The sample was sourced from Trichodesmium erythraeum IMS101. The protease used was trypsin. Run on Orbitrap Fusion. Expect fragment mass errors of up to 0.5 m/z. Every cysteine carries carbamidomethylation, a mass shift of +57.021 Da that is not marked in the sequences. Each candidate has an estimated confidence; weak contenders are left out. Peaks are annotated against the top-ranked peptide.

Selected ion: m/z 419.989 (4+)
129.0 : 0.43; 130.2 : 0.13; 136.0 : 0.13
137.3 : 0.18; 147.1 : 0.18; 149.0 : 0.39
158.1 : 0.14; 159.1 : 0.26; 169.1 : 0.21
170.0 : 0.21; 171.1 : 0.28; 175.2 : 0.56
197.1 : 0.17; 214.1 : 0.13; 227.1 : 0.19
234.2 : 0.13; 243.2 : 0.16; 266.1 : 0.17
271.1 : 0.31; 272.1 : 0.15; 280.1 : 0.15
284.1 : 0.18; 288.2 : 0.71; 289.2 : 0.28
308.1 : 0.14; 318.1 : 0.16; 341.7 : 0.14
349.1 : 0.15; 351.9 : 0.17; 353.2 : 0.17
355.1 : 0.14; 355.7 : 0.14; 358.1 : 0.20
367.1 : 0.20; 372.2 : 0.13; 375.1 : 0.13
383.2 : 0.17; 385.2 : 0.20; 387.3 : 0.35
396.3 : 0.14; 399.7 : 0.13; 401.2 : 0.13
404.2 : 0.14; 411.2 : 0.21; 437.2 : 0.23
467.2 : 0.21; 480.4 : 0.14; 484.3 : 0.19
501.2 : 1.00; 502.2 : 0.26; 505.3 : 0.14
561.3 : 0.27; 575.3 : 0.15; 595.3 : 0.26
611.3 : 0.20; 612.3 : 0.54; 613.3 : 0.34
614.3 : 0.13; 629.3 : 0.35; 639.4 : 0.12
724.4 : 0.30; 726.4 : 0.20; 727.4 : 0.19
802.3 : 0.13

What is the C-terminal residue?
Arginine (R).

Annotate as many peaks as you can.
y1 (175.2); y2 (288.2); y3 (387.3); y4 (501.2); y5 (629.3); b2++ (129.0); y1-NH3 (158.1); y4-NH3 (484.3); y5-NH3 (612.3); b3-NH3 (353.2); b5-NH3 or y5-H2O (611.3); y4 13C (502.2)

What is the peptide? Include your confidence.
{"KKLEEVSSFQNVLR": "high"}

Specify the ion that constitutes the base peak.
Identity of m/z 501.2: y4 - the last 4 residues (NVLR), charge 1+.

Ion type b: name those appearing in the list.
b2.

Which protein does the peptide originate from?
Glycosyl transferase, family 2 (Tery_1492, Q115P5), residues 628 to 641.

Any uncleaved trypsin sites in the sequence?
The sequence shows 2: after K1 and K2.